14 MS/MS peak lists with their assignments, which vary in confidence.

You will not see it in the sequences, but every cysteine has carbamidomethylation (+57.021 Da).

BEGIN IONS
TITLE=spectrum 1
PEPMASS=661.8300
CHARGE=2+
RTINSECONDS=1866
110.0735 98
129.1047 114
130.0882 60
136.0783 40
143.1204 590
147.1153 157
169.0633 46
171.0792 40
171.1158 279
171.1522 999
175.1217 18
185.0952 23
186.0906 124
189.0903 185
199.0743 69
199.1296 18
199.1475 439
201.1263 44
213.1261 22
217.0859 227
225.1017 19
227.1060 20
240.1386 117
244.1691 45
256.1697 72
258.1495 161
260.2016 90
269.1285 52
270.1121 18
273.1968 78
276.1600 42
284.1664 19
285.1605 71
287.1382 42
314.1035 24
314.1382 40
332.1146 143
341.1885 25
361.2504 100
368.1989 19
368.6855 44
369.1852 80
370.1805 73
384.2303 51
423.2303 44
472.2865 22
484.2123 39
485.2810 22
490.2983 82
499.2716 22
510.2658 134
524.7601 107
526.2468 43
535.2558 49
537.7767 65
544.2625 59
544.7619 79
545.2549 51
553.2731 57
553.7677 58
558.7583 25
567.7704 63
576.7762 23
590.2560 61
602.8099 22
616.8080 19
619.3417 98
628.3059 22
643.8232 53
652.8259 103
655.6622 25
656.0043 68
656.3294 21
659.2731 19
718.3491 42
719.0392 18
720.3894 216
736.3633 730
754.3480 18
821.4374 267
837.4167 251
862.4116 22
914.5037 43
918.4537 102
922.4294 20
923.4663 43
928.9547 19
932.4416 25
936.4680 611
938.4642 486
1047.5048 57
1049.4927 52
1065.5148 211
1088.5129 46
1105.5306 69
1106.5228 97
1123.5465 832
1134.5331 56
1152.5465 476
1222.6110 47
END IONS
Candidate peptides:
  VVGQTTPESFEK picked at isotope +1: 90%
PTMs: none | Calculated monoisotopic mass: 1320.6561 Da | Intensity explained: 54% | Source protein: A-kinase anchor protein 12 (AKAP12, Q02952) | Protein's organism: Homo sapiens | Order not shown by the fragments: P7-E8
Fragment assignments: {"y1-H2O": 129.10, "y1-NH3": 130.09, "y1": 147.12, "a2": 171.15, "int. GQ": 186.09, "int. ES-CO": 189.09, "int. ES-H2O": 199.07, "b2": 199.15, "int. ES": 217.09, "int. PE": 227.11, "b3": 256.17, "y2-H2O": 258.15, "int. GQT-H2O": 269.13, "y2": 276.16, "int. VGQ": 285.16, "int. GQT": 287.14, "int. PES": 314.14, "y6^2": 368.69, "y6^2+i": 369.19, "b4": 384.23, "y3": 423.23, "b5": 485.28, "y4": 510.27, "y9-H2O^2": 524.76, "y10-H2O^2": 553.27, "y10-NH3^2": 553.77, "int. PESFE": 590.26, "y11-H2O^2": 602.81, "y6-H2O": 718.35, "y6": 736.36, "y7": 837.42, "y8": 938.46, "y9-NH3": 1049.49, "y10-H2O": 1105.53, "y10-NH3": 1106.52, "y10": 1123.55, "y11": 1222.61}
Another precursor seems to contribute: GLSEDTTEETLK [z=2] - b2 171.12, y2 260.20, y3 361.25, y4 490.30, y5 619.34, y6 720.39, y7 821.44, y8 936.47, y9 1065.51, y10 1152.55

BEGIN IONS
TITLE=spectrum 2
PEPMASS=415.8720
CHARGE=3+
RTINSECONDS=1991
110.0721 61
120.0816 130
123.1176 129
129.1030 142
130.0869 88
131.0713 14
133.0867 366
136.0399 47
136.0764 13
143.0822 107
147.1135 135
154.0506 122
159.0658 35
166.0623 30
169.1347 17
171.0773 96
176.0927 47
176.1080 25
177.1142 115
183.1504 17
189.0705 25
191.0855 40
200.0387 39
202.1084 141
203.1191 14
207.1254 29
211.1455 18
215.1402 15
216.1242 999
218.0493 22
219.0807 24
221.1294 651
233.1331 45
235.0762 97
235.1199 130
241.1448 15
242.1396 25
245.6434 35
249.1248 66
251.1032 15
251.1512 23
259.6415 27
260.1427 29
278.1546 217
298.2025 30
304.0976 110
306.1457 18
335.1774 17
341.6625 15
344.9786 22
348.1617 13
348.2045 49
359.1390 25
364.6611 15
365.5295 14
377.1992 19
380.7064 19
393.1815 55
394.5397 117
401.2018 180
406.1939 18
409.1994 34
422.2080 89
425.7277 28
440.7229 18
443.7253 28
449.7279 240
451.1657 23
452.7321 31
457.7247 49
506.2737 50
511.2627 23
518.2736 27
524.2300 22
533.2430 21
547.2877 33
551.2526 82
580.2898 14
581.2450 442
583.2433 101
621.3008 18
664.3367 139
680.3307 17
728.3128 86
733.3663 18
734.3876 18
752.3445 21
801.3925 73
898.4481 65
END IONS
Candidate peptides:
  SM[Oxidation]IPHLESGMK: 99%
PTMs: oxidation on M2 | Calculated monoisotopic mass: 1244.5893 Da | Intensity explained: 29% | Source protein: Regulator of G-protein signaling 1 (RGS1, Q08116) | Protein's organism: Homo sapiens | Order not shown by the fragments: S1-M2
Fragment assignments: {"imm(H)": 110.07, "y1-H2O": 129.10, "y1-NH3": 130.09, "y1": 147.11, "b2-CH4SO": 171.08, "b2": 235.08, "y2-H2O": 260.14, "y2": 278.15, "y3": 335.18, "b3": 348.16, "int. IPH": 348.20, "precursor-CH4SO^3": 394.54, "y7^2": 401.20, "y4": 422.21, "y8-H2O^2": 440.72, "y8^2": 449.73, "y9^2": 506.27, "b5-CH4SO": 518.27, "y5-H2O": 533.24, "y5": 551.25, "int. PHLESG": 621.30, "y6": 664.34, "y7": 801.39, "y8": 898.45}

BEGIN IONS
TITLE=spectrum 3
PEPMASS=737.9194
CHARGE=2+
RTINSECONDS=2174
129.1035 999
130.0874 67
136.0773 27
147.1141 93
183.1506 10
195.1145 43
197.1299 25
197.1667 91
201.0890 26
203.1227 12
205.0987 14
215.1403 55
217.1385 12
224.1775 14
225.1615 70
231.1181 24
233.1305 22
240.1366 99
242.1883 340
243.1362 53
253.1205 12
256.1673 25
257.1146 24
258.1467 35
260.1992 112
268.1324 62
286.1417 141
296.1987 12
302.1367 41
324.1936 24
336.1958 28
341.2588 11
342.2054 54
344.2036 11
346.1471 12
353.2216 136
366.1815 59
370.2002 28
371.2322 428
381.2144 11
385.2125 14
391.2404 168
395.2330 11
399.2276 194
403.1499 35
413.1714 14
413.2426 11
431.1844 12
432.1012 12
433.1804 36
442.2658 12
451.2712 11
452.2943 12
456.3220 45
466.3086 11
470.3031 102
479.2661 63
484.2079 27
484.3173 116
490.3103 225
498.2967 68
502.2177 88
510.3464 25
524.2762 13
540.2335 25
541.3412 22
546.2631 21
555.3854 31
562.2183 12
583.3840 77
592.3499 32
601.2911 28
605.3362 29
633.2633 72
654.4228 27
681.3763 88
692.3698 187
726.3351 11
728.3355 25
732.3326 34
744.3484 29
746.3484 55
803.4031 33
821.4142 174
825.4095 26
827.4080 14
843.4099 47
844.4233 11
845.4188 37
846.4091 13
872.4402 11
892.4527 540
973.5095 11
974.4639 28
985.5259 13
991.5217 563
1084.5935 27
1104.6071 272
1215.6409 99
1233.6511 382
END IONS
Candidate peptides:
  LKEIVAESDVMLK: 99%
PTMs: none | Calculated monoisotopic mass: 1473.8113 Da | Intensity explained: 77% | Source protein: Cytosolic 5'-nucleotidase 3A (NT5C3A, Q9H0P0) | Protein's organism: Homo sapiens | Order not shown by the fragments: none
Fragment assignments: {"y1-H2O": 129.10, "y1-NH3": 130.09, "y1": 147.11, "int. AE": 201.09, "int. VM-CO": 203.12, "int. EI-CO": 215.14, "b2-H2O": 224.18, "b2-NH3": 225.16, "int. VM": 231.12, "int. KE-H2O": 240.14, "b2": 242.19, "int. EI": 243.14, "int. KE": 258.15, "y2": 260.20, "int. SDV": 302.14, "int. EIV-H2O": 324.19, "int. EIV": 342.21, "int. VML": 344.20, "int. DVM": 346.15, "b3-H2O": 353.22, "b3": 371.23, "y3": 391.24, "int. AESD": 403.15, "int. EIVA": 413.24, "int. ESDV": 431.18, "int. SDVM": 433.18, "a4": 456.32, "b4-H2O": 466.31, "int. KEIV": 470.30, "b4": 484.32, "y4": 490.31, "b5": 583.38, "y5": 605.34, "b6": 654.42, "y12^2": 681.38, "y6": 692.37, "y7-H2O": 803.40, "y7": 821.41, "y8": 892.45, "y9-H2O": 973.51, "b9": 985.53, "y9": 991.52, "b10": 1084.59, "y10": 1104.61, "b11": 1215.64, "y11": 1233.65}

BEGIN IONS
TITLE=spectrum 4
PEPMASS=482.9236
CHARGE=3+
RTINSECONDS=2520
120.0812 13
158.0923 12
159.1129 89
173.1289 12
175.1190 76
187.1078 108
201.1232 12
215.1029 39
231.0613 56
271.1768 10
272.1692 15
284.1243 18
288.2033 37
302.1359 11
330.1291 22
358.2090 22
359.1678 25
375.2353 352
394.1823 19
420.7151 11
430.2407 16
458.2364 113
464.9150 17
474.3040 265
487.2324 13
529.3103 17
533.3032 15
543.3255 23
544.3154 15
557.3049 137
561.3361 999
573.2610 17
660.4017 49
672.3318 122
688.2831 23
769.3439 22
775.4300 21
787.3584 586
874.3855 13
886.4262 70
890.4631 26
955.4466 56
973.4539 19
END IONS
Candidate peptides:
  SRDVVDDVSVSLR: 99%
PTMs: none | Calculated monoisotopic mass: 1445.7474 Da | Intensity explained: 97% | Source protein: Rho-related BTB domain-containing protein 2 (RHOBTB2, Q9BYZ6) | Protein's organism: Homo sapiens | Order not shown by the fragments: S1-D3
Fragment assignments: {"y1-NH3": 158.09, "int. VS-CO": 159.11, "int. SL-CO": 173.13, "y1": 175.12, "int. VS": 187.11, "int. SL": 201.12, "int. DV": 215.10, "int. DD": 231.06, "y2-NH3": 271.18, "y5-H2O^2": 272.17, "int. DVS-H2O": 284.12, "y2": 288.20, "int. DVS": 302.14, "int. VDD": 330.13, "y3-NH3": 358.21, "b3": 359.17, "y3": 375.24, "b7^2": 394.18, "a4": 430.24, "b4": 458.24, "y4": 474.30, "b9^2": 487.23, "a5": 529.31, "y5-H2O": 543.33, "b5": 557.30, "y5": 561.34, "y6": 660.40, "b6": 672.33, "b7-H2O": 769.34, "y7": 775.43, "b7": 787.36, "b8": 886.43, "y8": 890.46, "b9-H2O": 955.45, "b9": 973.45}

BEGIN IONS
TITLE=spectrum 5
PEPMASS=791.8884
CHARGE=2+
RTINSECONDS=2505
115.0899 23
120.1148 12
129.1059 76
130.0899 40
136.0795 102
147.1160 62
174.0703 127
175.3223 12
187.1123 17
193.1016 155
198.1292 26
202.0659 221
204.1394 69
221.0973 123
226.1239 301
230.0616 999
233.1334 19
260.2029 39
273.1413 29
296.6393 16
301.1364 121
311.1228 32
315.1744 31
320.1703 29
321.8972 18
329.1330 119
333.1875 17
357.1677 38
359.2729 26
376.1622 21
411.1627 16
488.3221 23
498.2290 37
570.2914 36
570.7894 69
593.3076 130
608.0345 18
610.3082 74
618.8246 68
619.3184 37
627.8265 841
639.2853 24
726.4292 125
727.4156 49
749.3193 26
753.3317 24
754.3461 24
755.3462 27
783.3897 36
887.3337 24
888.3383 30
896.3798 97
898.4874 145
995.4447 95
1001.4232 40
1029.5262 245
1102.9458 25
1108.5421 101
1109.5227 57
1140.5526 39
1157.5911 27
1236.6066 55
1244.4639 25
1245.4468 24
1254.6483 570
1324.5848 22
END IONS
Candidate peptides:
  [Carbamyl]-WVPQMGDHTEVLK: 60%
Fragment assignments: {"precursor-NH3^2": 783.39, "y10-NH3": 1140.55, "y11-H2O": 1236.61}

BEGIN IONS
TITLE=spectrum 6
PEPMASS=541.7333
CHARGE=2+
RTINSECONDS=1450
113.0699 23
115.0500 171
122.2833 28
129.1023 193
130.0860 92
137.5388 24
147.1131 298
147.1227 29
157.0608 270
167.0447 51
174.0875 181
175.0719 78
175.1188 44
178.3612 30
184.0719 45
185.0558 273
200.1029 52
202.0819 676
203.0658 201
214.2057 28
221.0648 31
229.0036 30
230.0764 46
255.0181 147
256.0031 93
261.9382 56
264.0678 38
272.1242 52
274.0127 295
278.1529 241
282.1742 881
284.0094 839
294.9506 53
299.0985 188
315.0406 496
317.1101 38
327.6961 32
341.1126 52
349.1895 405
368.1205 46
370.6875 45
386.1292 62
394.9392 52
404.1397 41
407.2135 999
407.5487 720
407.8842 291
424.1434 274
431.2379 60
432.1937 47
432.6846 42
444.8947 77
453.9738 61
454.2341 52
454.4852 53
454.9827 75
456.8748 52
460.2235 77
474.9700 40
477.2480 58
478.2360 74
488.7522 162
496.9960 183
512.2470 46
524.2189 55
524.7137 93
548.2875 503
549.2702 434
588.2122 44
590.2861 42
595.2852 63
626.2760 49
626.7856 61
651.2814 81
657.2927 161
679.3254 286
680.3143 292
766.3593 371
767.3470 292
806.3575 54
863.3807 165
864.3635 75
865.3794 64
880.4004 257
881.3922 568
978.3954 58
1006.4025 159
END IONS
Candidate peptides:
  SNN[Deamidated]SMAQAMK: 95%
PTMs: deamidation on N3 | Calculated monoisotopic mass: 1081.4532 Da | Intensity explained: 34% | Source protein: Charged multivesicular body protein 2a (CHMP2A, O43633) | Protein's organism: Homo sapiens | Order not shown by the fragments: S1-N2
Fragment assignments: {"y1-H2O": 129.10, "y1-NH3": 130.09, "y1": 147.11, "a2": 174.09, "b2-H2O": 184.07, "b2-NH3": 185.06, "b2": 202.08, "y2": 278.15, "b3-H2O": 299.10, "b3": 317.11, "y3": 349.19, "b4-H2O": 386.13, "b4": 404.14, "y8-H2O^2": 432.19, "y8-NH3^2": 432.68, "y4-NH3": 460.22, "y4": 477.25, "y5": 548.29, "b6-H2O": 588.21, "y6": 679.33, "y7": 766.36, "y8-H2O": 863.38, "y8-NH3": 864.36, "y8": 881.39, "y9-NH3": 978.40}

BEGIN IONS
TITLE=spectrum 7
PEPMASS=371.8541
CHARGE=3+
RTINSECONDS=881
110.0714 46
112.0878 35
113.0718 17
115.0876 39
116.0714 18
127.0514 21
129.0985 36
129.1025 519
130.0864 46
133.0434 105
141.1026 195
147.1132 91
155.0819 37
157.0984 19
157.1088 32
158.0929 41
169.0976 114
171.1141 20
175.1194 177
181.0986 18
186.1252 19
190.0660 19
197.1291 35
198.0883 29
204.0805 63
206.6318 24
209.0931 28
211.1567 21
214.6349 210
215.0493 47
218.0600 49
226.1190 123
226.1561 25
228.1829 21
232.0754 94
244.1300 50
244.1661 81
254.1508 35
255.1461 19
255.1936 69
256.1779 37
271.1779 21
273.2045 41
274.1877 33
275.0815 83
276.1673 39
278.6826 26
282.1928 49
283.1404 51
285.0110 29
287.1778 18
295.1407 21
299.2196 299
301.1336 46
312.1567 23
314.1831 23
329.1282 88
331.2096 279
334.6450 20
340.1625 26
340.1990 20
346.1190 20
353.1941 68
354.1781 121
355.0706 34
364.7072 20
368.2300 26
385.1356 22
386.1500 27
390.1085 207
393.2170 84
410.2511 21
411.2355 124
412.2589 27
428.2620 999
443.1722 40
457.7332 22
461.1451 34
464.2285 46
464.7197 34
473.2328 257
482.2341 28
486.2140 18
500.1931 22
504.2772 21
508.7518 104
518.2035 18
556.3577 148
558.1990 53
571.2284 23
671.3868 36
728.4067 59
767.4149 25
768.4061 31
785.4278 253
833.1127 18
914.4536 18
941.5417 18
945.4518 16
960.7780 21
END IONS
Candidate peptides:
  PACGGDKPGVR: 99%
PTMs: only the fixed ones | Calculated monoisotopic mass: 1112.5397 Da | Intensity explained: 71% | Source protein: Aggrecan core protein (ACAN, P16112) | Protein's organism: Homo sapiens | Order not shown by the fragments: none
Fragment assignments: {"imm(R-NH3)": 112.09, "int. GV-CO": 129.10, "imm(C(cam))": 133.04, "a2": 141.10, "int. PG": 155.08, "int. GV": 157.10, "y1-H2O": 157.11, "y1-NH3": 158.09, "b2": 169.10, "y1": 175.12, "int. CG-CO": 190.07, "int. AC-CO": 204.08, "y4^2": 214.63, "int. CG": 218.06, "int. KP": 226.16, "int. AC": 232.08, "int. DK": 244.13, "int. PGV": 254.15, "y2-H2O": 256.18, "y2": 274.19, "int. CGG": 275.08, "y5^2": 278.68, "a3": 301.13, "y3-NH3": 314.18, "b3": 329.13, "y3": 331.21, "b7-H2O^2": 334.65, "int. ACGG": 346.12, "y7^2": 364.71, "b4": 386.15, "int. CGGD": 390.11, "y8^2": 393.22, "y4-H2O": 410.25, "y4-NH3": 411.24, "y4": 428.26, "b5": 443.17, "y9-H2O^2": 464.23, "y9-NH3^2": 464.72, "y9^2": 473.23, "y10^2": 508.75, "y5": 556.36, "b6": 558.20, "y6": 671.39, "y7": 728.41, "y8-H2O": 767.41, "y8-NH3": 768.41, "y8": 785.43, "y9": 945.45}

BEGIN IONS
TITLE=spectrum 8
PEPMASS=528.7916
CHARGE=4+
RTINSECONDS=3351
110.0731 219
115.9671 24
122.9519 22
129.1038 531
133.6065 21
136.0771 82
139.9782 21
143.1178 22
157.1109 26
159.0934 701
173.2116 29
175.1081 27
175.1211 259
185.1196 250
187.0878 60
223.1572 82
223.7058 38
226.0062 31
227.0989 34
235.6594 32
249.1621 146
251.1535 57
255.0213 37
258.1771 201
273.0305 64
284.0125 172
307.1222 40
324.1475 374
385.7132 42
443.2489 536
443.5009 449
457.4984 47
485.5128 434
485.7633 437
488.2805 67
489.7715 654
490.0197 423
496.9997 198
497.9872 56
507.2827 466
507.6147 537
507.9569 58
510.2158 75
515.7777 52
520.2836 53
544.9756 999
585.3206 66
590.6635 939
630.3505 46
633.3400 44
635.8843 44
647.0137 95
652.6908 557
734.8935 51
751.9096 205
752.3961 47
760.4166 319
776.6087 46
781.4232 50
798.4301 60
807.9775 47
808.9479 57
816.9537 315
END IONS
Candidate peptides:
  GVWHLGWTREFVEALRR: 90%
PTMs: none | Calculated monoisotopic mass: 2111.1177 Da | Intensity explained: 73% | Source protein: Interferon-induced helicase C domain-containing protein 1 (IFIH1, Q9BYX4) | Protein's organism: Homo sapiens | Order not shown by the fragments: G1-V2, G6-V12, A14-R16
Fragment assignments: {"imm(H)": 110.07, "a2": 129.10, "y1-H2O": 157.11, "imm(W)": 159.09, "y1": 175.12, "int. HL-CO": 223.16, "int. HL": 251.15, "y4^2": 258.18, "int. WH": 324.15, "y14^4": 443.25, "y14^4+i": 443.50, "y15^4": 489.77, "y15^4+i": 490.02, "y12^3": 507.28, "y12^3+i": 507.61, "y13^3": 544.98, "y14^3": 590.66, "y10-NH3^2": 630.35, "y15^3": 652.69, "b12^2": 734.89, "y12-NH3^2": 751.91, "y12^2": 760.42, "y13^2": 816.95}

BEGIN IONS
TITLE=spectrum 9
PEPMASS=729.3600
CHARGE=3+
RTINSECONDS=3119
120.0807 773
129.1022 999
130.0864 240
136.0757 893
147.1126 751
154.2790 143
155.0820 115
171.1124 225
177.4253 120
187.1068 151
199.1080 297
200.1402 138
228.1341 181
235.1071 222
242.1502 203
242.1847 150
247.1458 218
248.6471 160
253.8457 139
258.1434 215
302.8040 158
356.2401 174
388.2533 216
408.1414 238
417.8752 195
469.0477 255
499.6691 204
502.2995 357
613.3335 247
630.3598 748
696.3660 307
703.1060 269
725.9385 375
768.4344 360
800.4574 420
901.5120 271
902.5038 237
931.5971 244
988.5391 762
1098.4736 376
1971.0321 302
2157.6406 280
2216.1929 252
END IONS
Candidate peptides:
  YAGSALQ[Deamidated]YEDVSTAVQNLQK: 70%
  YAGSALQYEDVSTAVQNLQK picked at isotope +1: 20%
Source protein: Vacuolar protein sorting-associated protein VTA1 homolog (VTA1, Q9NP79) | Protein's organism: Homo sapiens
Fragment assignments under the best match: {"y1-H2O": 129.10, "y1-NH3": 130.09, "imm(Y)": 136.08, "y1": 147.11, "b2": 235.11, "y2-NH3": 258.14, "y3": 388.25, "int. YED": 408.14, "y4": 502.30, "y5-NH3": 613.33, "y5": 630.36, "y7": 800.46, "y8": 901.51, "y9": 988.54}

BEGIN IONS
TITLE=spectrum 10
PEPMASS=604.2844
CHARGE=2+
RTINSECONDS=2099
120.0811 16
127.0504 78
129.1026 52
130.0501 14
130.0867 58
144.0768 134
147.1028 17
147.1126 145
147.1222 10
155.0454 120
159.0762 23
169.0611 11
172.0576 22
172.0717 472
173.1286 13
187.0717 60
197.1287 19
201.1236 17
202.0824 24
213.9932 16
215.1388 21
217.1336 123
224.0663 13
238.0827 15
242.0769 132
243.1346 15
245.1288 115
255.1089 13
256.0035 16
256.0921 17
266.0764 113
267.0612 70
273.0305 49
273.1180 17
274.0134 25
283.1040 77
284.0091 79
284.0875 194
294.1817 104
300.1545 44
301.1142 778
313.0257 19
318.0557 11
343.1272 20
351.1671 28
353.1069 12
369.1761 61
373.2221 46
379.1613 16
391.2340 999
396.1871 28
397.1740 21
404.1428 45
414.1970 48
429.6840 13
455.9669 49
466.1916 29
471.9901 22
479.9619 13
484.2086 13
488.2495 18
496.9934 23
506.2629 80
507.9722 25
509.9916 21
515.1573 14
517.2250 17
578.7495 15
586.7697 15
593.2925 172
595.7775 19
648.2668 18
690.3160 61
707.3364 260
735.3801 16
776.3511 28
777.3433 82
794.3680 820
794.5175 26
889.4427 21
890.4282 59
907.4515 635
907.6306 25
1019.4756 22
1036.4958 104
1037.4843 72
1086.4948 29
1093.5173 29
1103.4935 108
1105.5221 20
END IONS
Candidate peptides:
  NGELSNSDPFK: 99%
PTMs: none | Calculated monoisotopic mass: 1206.5517 Da | Intensity explained: 81% | Source protein: Ataxin-7-like protein 3 (ATXN7L3, Q14CW9) | Protein's organism: Homo sapiens | Order not shown by the fragments: none
Fragment assignments: {"imm(F)": 120.08, "y1-H2O": 129.10, "y1-NH3": 130.09, "a2": 144.08, "y1": 147.11, "b2-NH3": 155.05, "int. GE-CO": 159.08, "int. GE-H2O": 169.06, "b2": 172.07, "int. LS-CO": 173.13, "int. GE": 187.07, "int. LS": 201.12, "int. SN": 202.08, "int. EL-CO": 215.14, "int. PF-CO": 217.13, "int. EL": 243.13, "int. PF": 245.13, "a3": 273.12, "b3-H2O": 283.10, "b3-NH3": 284.09, "y2": 294.18, "int. GEL": 300.15, "b3": 301.11, "y3-H2O": 373.22, "y3": 391.23, "b4-H2O": 396.19, "b4-NH3": 397.17, "int. SNSD": 404.14, "b4": 414.20, "b5-NH3": 484.21, "y4-H2O": 488.25, "y4": 506.26, "y5": 593.29, "y6-NH3": 690.32, "y6": 707.34, "y7-H2O": 776.35, "y7-NH3": 777.34, "y7": 794.37, "y8-H2O": 889.44, "y8-NH3": 890.43, "y8": 907.45, "y9-NH3": 1019.48, "y9": 1036.50, "y10": 1093.52}

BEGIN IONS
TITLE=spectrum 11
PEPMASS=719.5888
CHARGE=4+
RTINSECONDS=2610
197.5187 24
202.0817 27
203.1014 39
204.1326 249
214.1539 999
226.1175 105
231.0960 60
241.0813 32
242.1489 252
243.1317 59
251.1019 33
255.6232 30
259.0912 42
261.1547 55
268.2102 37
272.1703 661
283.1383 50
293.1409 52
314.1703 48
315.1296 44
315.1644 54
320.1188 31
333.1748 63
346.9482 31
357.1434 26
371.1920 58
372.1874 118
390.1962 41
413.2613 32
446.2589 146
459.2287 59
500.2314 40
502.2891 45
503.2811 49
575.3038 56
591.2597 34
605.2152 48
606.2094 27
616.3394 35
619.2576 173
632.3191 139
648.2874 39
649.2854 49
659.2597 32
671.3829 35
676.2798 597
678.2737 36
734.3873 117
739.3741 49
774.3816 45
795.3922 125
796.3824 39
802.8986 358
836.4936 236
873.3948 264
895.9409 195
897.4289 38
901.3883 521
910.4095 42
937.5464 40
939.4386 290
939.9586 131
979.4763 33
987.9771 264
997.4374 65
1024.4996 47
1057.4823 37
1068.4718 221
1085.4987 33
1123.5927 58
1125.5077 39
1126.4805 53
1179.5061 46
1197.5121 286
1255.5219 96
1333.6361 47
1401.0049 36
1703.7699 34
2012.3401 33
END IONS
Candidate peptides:
  RSQSCGPQPSWGASCPELRPHVEPR: 90%
PTMs: only the fixed ones | Calculated monoisotopic mass: 2874.3402 Da | Intensity explained: 39% | Source protein: Keratinocyte proline-rich protein (KPRP, Q5T749) | Protein's organism: Homo sapiens | Order not shown by the fragments: R1-S4, P7-Q8, P9-S10, A13-E17, L18-R19, P20-E23, P24-R25
Fragment assignments: {"y2": 272.17, "int. GPQ": 283.14, "b4": 459.23, "y8^2": 502.29, "a5": 591.26, "b5": 619.26, "a6": 648.29, "b6-NH3": 659.26, "b6": 676.28, "y6": 734.39, "y13^2": 774.38, "y14^2": 802.90, "a8": 873.39, "y15^2": 895.94, "b8": 901.39, "y17^2": 987.98}

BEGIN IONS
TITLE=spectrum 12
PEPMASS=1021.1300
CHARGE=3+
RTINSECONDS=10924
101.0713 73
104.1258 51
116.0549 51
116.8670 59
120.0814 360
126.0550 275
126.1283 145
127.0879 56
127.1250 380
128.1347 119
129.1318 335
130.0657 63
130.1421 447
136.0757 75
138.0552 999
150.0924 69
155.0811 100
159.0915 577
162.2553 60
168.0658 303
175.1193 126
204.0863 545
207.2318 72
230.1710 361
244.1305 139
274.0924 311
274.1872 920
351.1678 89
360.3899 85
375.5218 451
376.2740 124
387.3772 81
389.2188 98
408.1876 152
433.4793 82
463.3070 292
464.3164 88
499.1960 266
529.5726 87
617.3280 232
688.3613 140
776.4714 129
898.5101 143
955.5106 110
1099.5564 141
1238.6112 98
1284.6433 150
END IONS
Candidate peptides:
  [Carbamyl]-QLGCGWAMSAPGNAWFGQGSGPIALDDVR: 90%
PTMs: carbamylation on the N-terminus | Calculated monoisotopic mass: 3060.3971 Da | Intensity explained: 30% | Source protein: Scavenger receptor cysteine-rich domain-containing protein DMBT1 (DMBT1, Q9UGM3) | Protein's organism: Homo sapiens | Order not shown by the fragments: Q1-F16, G17-Q18, G19-S20, P22-I23, L25-D26
Fragment assignments: {"imm(Q)": 101.07, "imm(F)": 120.08, "imm(W)": 159.09, "y1": 175.12, "y2": 274.19, "y3": 389.22, "y5": 617.33, "y6": 688.36, "y8": 898.51, "y9": 955.51, "y11": 1099.56, "y13": 1284.64}

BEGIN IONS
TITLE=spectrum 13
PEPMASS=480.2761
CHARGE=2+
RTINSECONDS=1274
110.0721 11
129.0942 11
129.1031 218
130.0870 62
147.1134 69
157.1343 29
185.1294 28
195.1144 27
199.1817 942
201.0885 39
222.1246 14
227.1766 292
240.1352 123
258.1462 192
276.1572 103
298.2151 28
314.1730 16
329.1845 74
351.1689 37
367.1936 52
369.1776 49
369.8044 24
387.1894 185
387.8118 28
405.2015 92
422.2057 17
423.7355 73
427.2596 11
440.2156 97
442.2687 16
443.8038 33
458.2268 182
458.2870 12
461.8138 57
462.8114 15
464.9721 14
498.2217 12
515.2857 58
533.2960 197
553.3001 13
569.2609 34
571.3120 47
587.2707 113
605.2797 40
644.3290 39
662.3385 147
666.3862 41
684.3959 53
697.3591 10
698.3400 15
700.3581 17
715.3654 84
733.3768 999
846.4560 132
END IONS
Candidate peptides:
  LLAEKEEK: 99%
PTMs: none | Calculated monoisotopic mass: 958.5335 Da | Intensity explained: 84% | Source protein: Spindle assembly abnormal protein 6 homolog (SASS6, Q6UVJ0) | Protein's organism: Homo sapiens | Order not shown by the fragments: none
Fragment assignments: {"y1-H2O": 129.10, "y1-NH3": 130.09, "y1": 147.11, "int. LA-CO": 157.13, "int. LA": 185.13, "a2": 199.18, "int. AE": 201.09, "b2": 227.18, "y2-H2O": 258.15, "y2": 276.16, "b3": 298.22, "int. LAE": 314.17, "int. AEK": 329.18, "y6^2": 367.19, "y3-H2O": 387.19, "y3": 405.20, "y7^2": 423.74, "b4": 427.26, "int. LAEK": 442.27, "int. AEKE": 458.23, "y4-H2O": 515.29, "y4": 533.30, "y5-H2O": 644.33, "y5": 662.34, "b6-H2O": 666.39, "b6": 684.40, "y6-H2O": 715.37, "y6": 733.38, "y7": 846.46}

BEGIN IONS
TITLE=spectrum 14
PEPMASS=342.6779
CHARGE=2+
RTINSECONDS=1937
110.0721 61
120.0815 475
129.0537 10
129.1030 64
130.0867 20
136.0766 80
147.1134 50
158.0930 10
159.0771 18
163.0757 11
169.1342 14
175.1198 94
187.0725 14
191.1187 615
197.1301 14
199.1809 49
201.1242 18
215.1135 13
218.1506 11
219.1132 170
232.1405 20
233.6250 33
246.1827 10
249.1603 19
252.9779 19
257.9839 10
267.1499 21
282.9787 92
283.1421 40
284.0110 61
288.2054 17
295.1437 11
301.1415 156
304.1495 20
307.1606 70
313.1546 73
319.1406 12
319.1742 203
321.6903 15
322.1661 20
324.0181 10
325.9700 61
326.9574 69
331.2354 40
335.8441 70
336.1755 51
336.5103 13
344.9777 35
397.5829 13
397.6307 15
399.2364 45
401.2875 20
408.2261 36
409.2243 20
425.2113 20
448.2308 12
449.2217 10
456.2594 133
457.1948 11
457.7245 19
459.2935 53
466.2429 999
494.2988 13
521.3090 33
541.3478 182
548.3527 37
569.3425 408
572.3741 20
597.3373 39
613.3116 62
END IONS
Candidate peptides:
  AFFSGR: 98%
PTMs: none | Calculated monoisotopic mass: 683.3391 Da | Intensity explained: 53% | Source protein: Peroxisomal multifunctional enzyme type 2 (HSD17B4, P51659) | Protein's organism: Homo sapiens | Order not shown by the fragments: none
Fragment assignments: {"imm(F)": 120.08, "y1-NH3": 158.09, "y1": 175.12, "a2": 191.12, "y2-NH3": 215.11, "b2": 219.11, "y2": 232.14, "y4^2": 233.63, "int. FF-CO": 267.15, "int. FF": 295.14, "y5^2": 307.16, "y3": 319.17, "y4-H2O": 448.23, "y4": 466.24, "y5": 613.31}

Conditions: Biological source: Homo sapiens. Peptides were produced with trypsin as the protease. Fragmentation was done with HCD.